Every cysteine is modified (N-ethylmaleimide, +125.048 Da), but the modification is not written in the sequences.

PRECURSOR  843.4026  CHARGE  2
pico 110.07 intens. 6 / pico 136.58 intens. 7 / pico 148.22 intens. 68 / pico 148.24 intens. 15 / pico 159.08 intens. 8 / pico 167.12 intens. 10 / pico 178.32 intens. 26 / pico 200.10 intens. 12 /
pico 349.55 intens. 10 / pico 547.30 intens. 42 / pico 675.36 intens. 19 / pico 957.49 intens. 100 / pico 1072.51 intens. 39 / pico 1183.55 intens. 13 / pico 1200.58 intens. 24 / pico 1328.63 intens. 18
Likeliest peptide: SAAQQQDPNAGAPFQR, 90%
Molecular formula: C70H108N24O25
Precursor mass error: -0.7 ppm
Explained intensity: 66%
Measured neutral mass: 1684.791 Da
Peptide ends: one end was not made by the enzyme
Labelled peaks: 159.08 (b_2), 200.10 (AQ internal), 547.30 (y_4), 675.36 (y_6), 957.49 (y_9), 1072.51 (y_10), 1183.55 (y_11-NH3), 1200.58 (y_11), 1328.63 (y_12)

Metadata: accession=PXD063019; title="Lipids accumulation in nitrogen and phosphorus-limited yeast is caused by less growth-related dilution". Species listed for the study: Yarrowia lipolytica and Rhodotorula toruloides. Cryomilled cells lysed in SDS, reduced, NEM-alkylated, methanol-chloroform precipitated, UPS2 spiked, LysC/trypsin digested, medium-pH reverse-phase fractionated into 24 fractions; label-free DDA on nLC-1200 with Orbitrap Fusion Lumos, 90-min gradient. Sample details: strain: IFO0880; material: cells; method: label-free data-dependent acquisition, Orbitrap Fusion Lumos. Proteins were digested with trypsin. Dissociation method: HCD.